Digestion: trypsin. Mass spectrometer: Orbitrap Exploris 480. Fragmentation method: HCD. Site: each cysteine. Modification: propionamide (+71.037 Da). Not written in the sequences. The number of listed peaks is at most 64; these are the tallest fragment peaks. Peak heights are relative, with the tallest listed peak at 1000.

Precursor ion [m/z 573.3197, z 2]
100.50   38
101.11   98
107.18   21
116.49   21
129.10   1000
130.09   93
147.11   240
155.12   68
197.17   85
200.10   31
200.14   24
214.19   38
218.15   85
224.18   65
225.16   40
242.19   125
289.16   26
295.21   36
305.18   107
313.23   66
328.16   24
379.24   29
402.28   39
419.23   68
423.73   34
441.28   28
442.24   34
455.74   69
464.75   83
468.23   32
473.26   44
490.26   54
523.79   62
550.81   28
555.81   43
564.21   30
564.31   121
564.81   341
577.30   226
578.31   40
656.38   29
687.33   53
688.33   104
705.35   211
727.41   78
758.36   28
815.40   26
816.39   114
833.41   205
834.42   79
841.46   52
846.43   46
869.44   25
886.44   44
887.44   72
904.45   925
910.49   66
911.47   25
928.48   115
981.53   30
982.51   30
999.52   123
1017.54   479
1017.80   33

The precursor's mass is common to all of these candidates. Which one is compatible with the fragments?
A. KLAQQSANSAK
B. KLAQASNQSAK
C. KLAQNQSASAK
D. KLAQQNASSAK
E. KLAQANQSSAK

Final answer: A, KLAQQSANSAK. Count the b and y ions that match: 19 for A, 14 for B, 14 for C, 15 for D and 14 for E.

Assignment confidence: 99%
Peak identities:
101.11 → a1
129.10 → y1-H2O
130.09 → y1-NH3
147.11 → y1
200.10 → int AQ
200.14 → y2-H2O
214.19 → a2
218.15 → y2
224.18 → b2-H2O
225.16 → b2-NH3
242.19 → b2
295.21 → b3-H2O
305.18 → y3
313.23 → b3
328.16 → int AQQ
419.23 → y4
441.28 → b4
455.74 → b9-H2O++
464.75 → b9++
490.26 → y5
564.31 → p-H2O++
564.81 → p-NH3++
577.30 → y6
656.38 → b6
688.33 → y7-NH3
705.35 → y7
727.41 → b7
815.40 → y8-H2O
816.39 → y8-NH3
833.41 → y8
841.46 → b8
886.44 → y9-H2O
904.45 → y9
928.48 → b9
981.53 → b10-H2O
999.52 → b10
1017.54 → y10